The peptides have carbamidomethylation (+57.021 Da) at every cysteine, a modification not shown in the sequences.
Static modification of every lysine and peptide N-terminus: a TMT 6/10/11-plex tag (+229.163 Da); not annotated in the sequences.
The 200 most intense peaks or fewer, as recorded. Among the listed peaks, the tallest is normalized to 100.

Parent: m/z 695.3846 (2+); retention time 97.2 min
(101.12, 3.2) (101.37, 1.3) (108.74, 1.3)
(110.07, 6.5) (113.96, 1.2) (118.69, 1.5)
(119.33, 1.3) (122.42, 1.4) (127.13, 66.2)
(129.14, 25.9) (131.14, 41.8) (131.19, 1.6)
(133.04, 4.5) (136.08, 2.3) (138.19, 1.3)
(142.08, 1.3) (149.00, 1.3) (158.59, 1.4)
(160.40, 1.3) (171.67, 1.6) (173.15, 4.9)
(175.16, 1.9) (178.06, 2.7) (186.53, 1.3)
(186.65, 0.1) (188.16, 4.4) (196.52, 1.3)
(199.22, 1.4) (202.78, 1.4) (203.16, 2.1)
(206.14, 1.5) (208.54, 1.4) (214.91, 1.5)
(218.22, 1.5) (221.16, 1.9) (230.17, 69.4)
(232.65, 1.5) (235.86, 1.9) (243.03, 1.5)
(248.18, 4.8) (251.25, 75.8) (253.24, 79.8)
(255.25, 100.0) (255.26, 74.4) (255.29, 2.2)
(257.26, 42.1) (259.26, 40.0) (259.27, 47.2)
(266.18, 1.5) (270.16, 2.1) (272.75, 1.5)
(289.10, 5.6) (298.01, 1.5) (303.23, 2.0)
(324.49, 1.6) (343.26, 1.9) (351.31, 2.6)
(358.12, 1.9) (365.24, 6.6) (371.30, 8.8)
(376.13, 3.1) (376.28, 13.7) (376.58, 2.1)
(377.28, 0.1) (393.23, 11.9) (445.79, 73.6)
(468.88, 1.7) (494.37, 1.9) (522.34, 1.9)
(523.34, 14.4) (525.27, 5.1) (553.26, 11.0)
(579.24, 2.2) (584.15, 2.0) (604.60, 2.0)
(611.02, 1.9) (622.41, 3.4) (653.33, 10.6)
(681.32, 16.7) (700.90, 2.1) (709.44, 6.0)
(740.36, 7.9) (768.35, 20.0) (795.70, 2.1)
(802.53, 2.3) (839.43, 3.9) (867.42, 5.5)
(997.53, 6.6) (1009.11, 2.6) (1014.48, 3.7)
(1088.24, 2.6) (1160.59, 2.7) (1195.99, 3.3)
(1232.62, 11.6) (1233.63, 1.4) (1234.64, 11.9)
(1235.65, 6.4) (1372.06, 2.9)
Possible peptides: {"YCQSVFK": 0.99}
Mods: only the fixed ones
Intensity explained: 34%
Bonds covered: 6 of 6
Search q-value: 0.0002
Protein: Amyloid beta A4 protein (MGAL_10B044903, A0A8B6FT12)
Taxon: Mytilus galloprovincialis
Stretches of unproven order: none
Fragment annotation: 127.13 [reporter ion], 129.14 [reporter ion], 131.14 [reporter ion], 133.04 [C(cam) immonium], 136.08 [Y immonium], 230.17 [cleaved tag], 365.24 [a1], 376.28 [y1], 377.28 [y1 isotope], 393.23 [b1], 523.34 [y2], 525.27 [a2], 553.26 [b2], 622.41 [y3], 653.33 [a3], 681.32 [b3], 709.44 [y4], 740.36 [a4], 768.35 [b4], 839.43 [a5], 867.42 [b5], 997.53 [y6], 1014.48 [b6]

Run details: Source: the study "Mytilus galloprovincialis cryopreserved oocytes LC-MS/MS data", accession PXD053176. Sample from Mytilus galloprovincialis. Sample conditions: material: oocytes; multiplexed conditions: seawater control, DMSO 1.5 M, ethylene glycol 1.5 M, each cryoprotectant with flash freezing or monitored slow freezing; fraction: 6. The protease here was trypsin. What were the spectra measured on? LTQ Orbitrap Elite.